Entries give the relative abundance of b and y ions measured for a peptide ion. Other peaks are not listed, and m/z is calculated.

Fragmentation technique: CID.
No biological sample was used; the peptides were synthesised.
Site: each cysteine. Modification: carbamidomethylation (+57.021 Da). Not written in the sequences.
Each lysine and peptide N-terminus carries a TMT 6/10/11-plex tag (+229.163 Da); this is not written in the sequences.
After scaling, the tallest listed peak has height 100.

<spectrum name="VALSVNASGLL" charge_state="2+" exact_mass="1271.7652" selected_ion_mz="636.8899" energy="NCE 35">
<MZ>389.239 513.360 574.320 600.392 699.460 813.503 884.540 971.572 1028.594</MZ>
<int>14 43 29 14 43 14 43 29 100</int>
<ann>"y(4)" "b(3)" "y(6)" "b(4)" "b(5)" "b(6)" "b(7)" "b(8)" "b(9)"</ann>
</spectrum>

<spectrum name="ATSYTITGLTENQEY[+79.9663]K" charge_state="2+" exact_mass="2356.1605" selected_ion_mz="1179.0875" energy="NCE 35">
<MZ>376.276 402.255 489.287 619.305 652.350 695.826 746.350 748.348 753.398 802.892 853.416 866.482 876.407 934.948 967.530 978.464 990.450 1024.551 1028.988 1119.492 1137.635 1220.540 1238.683 1333.624 1367.726 1390.645 1481.769 1491.693 1604.777 1609.827 1705.825 1738.870 1868.888 1955.920 1981.899</MZ>
<int>51 11 19 28 36 32 4 3 59 4 1 75 3 3 83 2 84 43 2 21 100 83 34 21 33 70 20 92 26 13 30 17 11 9 8</int>
<ann>"y(1)" "b(2)" "b(3)" "y(2)" "b(4)" "y(9)²⁺" "y(10)²⁺" "y(3)" "b(5)" "y(11)²⁺" "y(12)²⁺" "b(6)" "y(4)" "y(13)²⁺" "b(7)" "y(14)²⁺" "y(5)" "b(8)" "y(15)²⁺" "y(6)" "b(9)" "y(7)" "b(10)" "y(8)" "b(11)" "y(9)" "b(12)" "y(10)" "y(11)" "b(13)" "y(12)" "b(14)" "y(13)" "y(14)" "b(15)"</ann>
</spectrum>

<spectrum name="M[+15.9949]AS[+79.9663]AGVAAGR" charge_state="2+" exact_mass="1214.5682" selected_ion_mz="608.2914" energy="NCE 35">
<MZ>175.119 232.140 265.656 303.178 374.215 377.206 384.674 420.192 448.243 473.283 530.305 601.342 615.241 686.278 743.300 768.340 839.377 842.368 913.405 984.442 1041.464</MZ>
<int>6 16 1 26 91 25 6 5 15 21 43 100 3 3 15 14 11 51 25 20 11</int>
<ann>"y(1)" "y(2)" "y(6)²⁺" "y(3)" "y(4)" "b(1)" "y(8)²⁺" "y(9)²⁺" "b(2)" "y(5)" "y(6)" "y(7)" "b(3)" "b(4)" "b(5)" "y(8)" "y(9)" "b(6)" "b(7)" "b(8)" "b(9)"</ann>
</spectrum>

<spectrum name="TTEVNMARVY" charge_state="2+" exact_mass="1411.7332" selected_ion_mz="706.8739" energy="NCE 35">
<MZ>281.150 331.218 432.266 437.251 508.288 561.308 566.803 616.337 639.328 660.377 753.371 774.419 852.440 905.460 976.497 981.482 1082.530</MZ>
<int>2 7 4 2 4 26 100 32 4 10 9 27 26 13 11 13 20</int>
<ann>"y(2)" "b(1)" "b(2)" "y(3)" "y(4)" "b(3)" "b(8)²⁺" "b(9)²⁺" "y(5)" "b(4)" "y(6)" "b(5)" "y(7)" "b(6)" "b(7)" "y(8)" "y(9)"</ann>
</spectrum>

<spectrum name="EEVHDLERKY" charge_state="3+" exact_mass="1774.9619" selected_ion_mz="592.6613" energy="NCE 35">
<MZ>348.224 359.213 362.695 412.745 420.208 469.287 476.750 488.255 526.801 539.339 541.272 595.330 619.322 644.864 695.440 709.385 724.383 824.483 839.410 937.567 952.494 1081.536</MZ>
<int>15 5 5 1 21 100 3 25 12 12 5 1 3 12 2 12 5 2 61 2 2 5</int>
<ann>"y(3)²⁺" "b(1)" "b(4)²⁺" "y(4)²⁺" "b(5)²⁺" "y(5)²⁺" "b(6)²⁺" "b(2)" "y(6)²⁺" "y(2)" "b(7)²⁺" "y(7)²⁺" "b(8)²⁺" "y(8)²⁺" "y(3)" "y(9)²⁺" "b(4)" "y(4)" "b(5)" "y(5)" "b(6)" "b(7)"</ann>
</spectrum>

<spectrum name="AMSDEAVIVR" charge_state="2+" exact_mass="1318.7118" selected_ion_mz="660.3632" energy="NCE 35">
<MZ>301.207 432.248 557.377 634.307 686.420 763.349 834.386 888.479 933.455 1019.519 1046.539 1145.607</MZ>
<int>25 12 38 100 75 38 38 12 50 25 25 25</int>
<ann>"b(1)" "b(2)" "y(5)" "b(4)" "y(6)" "b(5)" "b(6)" "y(8)" "b(7)" "y(9)" "b(8)" "b(9)"</ann>
</spectrum>

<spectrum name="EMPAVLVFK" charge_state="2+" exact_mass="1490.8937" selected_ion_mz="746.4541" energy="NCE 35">
<MZ>359.213 376.276 490.253 523.344 587.306 622.413 658.343 735.497 757.412 834.565 870.496 905.602 969.564 1002.655 1116.632 1133.695</MZ>
<int>56 24 56 44 6 32 25 27 24 13 30 8 27 100 11 22</int>
<ann>"b(1)" "y(1)" "b(2)" "y(2)" "b(3)" "y(3)" "b(4)" "y(4)" "b(5)" "y(5)" "b(6)" "y(6)" "b(7)" "y(7)" "b(8)" "y(8)"</ann>
</spectrum>

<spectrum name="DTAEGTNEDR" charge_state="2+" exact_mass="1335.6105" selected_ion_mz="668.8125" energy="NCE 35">
<MZ>290.146 345.197 346.154 419.188 446.245 517.282 533.231 634.279 646.325 691.301 703.346 804.394 820.343 891.380 918.437 992.428 1047.479 1162.506</MZ>
<int>24 26 6 3 12 20 4 7 100 52 10 10 10 16 15 36 43 66</int>
<ann>"y(2)" "b(1)" "y(6)²⁺" "y(3)" "b(2)" "b(3)" "y(4)" "y(5)" "b(4)" "y(6)" "b(5)" "b(6)" "y(7)" "y(8)" "b(7)" "y(9)" "b(8)" "b(9)"</ann>
</spectrum>

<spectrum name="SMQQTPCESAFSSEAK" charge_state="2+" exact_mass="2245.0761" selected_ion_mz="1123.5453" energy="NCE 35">
<MZ>317.202 376.276 447.313 448.243 576.355 663.387 672.819 704.360 721.345 750.419 771.869 805.408 897.488 899.928 902.460 965.448 968.525 1055.557 1062.491 1184.600 1191.534 1278.566 1344.630 1349.603 1441.683 1496.671 1542.731 1583.703 1670.789 1798.848 1799.778 1870.815</MZ>
<int>1 20 35 26 51 23 2 69 3 49 2 100 34 12 3 1 29 38 11 14 21 6 6 7 93 9 17 3 4 1 11 3</int>
<ann>"b(1)" "y(1)" "y(2)" "b(2)" "y(3)" "y(4)" "y(10)²⁺" "b(4)" "y(11)²⁺" "y(5)" "y(12)²⁺" "b(5)" "y(6)" "y(14)²⁺" "b(6)" "y(15)²⁺" "y(7)" "y(8)" "b(7)" "y(9)" "b(8)" "b(9)" "y(10)" "b(10)" "y(11)" "b(11)" "y(12)" "b(12)" "y(13)" "y(14)" "b(14)" "b(15)"</ann>
</spectrum>

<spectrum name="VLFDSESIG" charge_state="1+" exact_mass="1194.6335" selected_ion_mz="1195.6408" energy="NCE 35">
<MZ>442.323 589.391 704.418 791.450 867.409 920.493 1007.525 1120.609</MZ>
<int>13 15 100 19 2 74 87 82</int>
<ann>"b(2)" "b(3)" "b(4)" "b(5)" "y(8)" "b(6)" "b(7)" "b(8)"</ann>
</spectrum>

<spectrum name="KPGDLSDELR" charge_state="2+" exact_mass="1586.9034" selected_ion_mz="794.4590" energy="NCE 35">
<MZ>288.203 417.246 532.273 586.340 587.428 619.305 650.861 707.403 732.389 741.502 847.416 856.529 904.437 969.613 1001.490 1056.645 1171.672 1300.715 1413.799</MZ>
<int>24 32 3 21 80 3 11 11 100 1 2 93 1 3 75 2 44 24 10</int>
<ann>"y(2)" "y(3)" "y(4)" "b(7)²⁺" "b(1)" "y(5)" "b(8)²⁺" "b(9)²⁺" "y(6)" "b(3)" "y(7)" "b(4)" "y(8)" "b(5)" "y(9)" "b(6)" "b(7)" "b(8)" "b(9)"</ann>
</spectrum>

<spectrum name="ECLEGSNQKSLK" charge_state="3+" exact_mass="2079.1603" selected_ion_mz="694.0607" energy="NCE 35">
<MZ>359.213 376.276 467.328 489.360 519.243 531.358 576.392 588.379 631.895 632.328 660.406 724.927 752.895 761.370 781.469 796.411 818.392 852.953 861.485 905.424 933.650 1019.467 1147.525 1319.805</MZ>
<int>21 34 13 16 21 16 39 13 13 21 100 24 29 45 32 37 13 47 87 8 11 16 11 3</int>
<ann>"b(1)" "y(1)" "y(4)²⁺" "y(2)" "b(2)" "y(5)²⁺" "y(3)" "y(6)²⁺" "y(7)²⁺" "b(3)" "y(8)²⁺" "y(9)²⁺" "b(9)²⁺" "b(4)" "y(10)²⁺" "b(10)²⁺" "b(5)" "b(11)²⁺" "y(11)²⁺" "b(6)" "y(4)" "b(7)" "b(8)" "y(8)"</ann>
</spectrum>